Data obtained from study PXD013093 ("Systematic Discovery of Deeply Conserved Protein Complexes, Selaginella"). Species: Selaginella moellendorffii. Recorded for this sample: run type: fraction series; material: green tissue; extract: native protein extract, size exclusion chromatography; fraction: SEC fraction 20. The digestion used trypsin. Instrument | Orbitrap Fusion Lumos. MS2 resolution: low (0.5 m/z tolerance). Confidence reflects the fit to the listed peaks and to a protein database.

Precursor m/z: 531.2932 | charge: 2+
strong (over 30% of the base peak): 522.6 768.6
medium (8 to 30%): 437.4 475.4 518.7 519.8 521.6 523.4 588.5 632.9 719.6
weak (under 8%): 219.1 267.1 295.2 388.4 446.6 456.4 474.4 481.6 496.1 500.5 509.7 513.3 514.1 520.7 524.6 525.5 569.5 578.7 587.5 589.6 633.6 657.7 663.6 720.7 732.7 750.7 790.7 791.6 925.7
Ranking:
1) LGTAMLSVNR	0.99
PTMs: none
Molecular formula: C44H80N14O14S
Theoretical neutral mass: 1060.5699 Da
Mass error: +1.8 ppm
Measured neutral mass: 1060.572 Da
Ion assignments:
mz,ion
388.4,y(3)
475.4,y(4)
588.5,y(5)
719.6,y(6)
790.7,y(7)
474.4,b(5)
587.5,b(6)
437.4,y(8)-H2O²⁺
456.4,b(5)-H2O
569.5,b(6)-H2O
522.6,parent-H2O²⁺
589.6,y(5) M+1
720.7,y(6) M+1